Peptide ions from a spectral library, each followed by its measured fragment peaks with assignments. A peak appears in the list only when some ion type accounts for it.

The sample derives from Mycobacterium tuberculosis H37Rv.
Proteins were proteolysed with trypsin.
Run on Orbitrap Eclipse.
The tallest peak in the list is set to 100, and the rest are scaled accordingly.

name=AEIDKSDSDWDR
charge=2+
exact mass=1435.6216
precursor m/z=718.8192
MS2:
173.092(24%) a2, 175.119(31%) y1, 201.087(43%) b2
244.129(16%) int. DK, 314.173(6%) b3, 357.213(5%) int. IDK
429.197(6%) b4, 476.226(41%) y3, 496.209(6%) y8-NH3 2+
504.726(22%) y8 2+, 562.238(20%) y9 2+, 574.250(5%) b10 2+
591.249(5%) y4, 618.778(23%) y10 2+, 644.323(6%) b6
674.301(5%) y11-H2O 2+, 678.286(36%) y5, 683.298(6%) y11 2+
709.813(8%) precursor-H2O 2+, 793.312(28%) y6, 862.332(8%) y7-H2O
880.344(100%) y7, 1008.435(40%) y8, 1105.464(5%) y9-H2O
1106.443(7%) y9-NH3, 1123.464(66%) y9, 1236.546(17%) y10
$$$$
Chance of being right: 99%

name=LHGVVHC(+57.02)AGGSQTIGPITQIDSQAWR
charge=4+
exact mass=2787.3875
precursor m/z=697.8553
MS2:
110.071(10%) imm. H, 127.086(11%) int. GP-CO, 155.081(14%) int. GP
175.119(19%) y1, 183.149(28%) int. PI-CO, 211.143(9%) int. PI
230.114(16%) int. QT, 251.150(33%) b2, 268.165(9%) int. IGP
361.198(10%) y2, 369.214(9%) int. TIGP, 432.237(13%) y3
529.253(11%) b11-H2O 2+, 538.262(8%) b11 2+, 593.286(22%) b12-H2O 2+
602.289(28%) b12 2+, 643.371(8%) b6, 643.808(64%) b13-H2O 2+
647.326(45%) y5, 652.812(53%) b13 2+, 700.348(15%) b14-H2O 2+
709.354(9%) b14 2+, 729.359(9%) b15-NH3 2+, 737.866(45%) b15 2+
762.354(100%) y6, 875.438(71%) y7, 1003.496(38%) y8
1104.543(60%) y9, 1371.706(11%) y12
$$$$
Chance of being right: 99%

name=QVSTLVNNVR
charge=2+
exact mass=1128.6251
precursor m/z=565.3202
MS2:
175.119(13%) y1, 200.140(36%) a2, 210.124(11%) b2-H2O
228.134(8%) b2, 399.189(5%) b4-NH3, 485.248(6%) y4-NH3
502.275(32%) y4, 556.316(30%) precursor-H2O 2+, 601.344(50%) y5
714.428(29%) y6, 815.474(17%) y7, 902.507(100%) y8
1001.582(5%) y9
$$$$
Chance of being right: 99%

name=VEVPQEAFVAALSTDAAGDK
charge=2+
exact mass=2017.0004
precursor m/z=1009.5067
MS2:
169.134(33%) int. VP-CO, 197.129(22%) int. VP, 201.124(20%) a2
226.119(49%) int. PQ, 229.119(52%) b2, 355.163(60%) int. PQE
390.200(13%) y4, 426.200(38%) int. PQEA, 461.238(22%) y5
573.268(24%) int. PQEAF, 672.337(26%) int. PQEAFV, 677.312(14%) y7
764.344(55%) y8, 837.404(15%) y17-NH3 2+, 845.919(39%) y17 2+
877.433(44%) y9, 948.466(58%) y10, 1019.502(100%) y11
1118.570(51%) y12, 1265.640(47%) y13, 1336.673(31%) y14
1465.714(23%) y15
$$$$
Chance of being right: 99%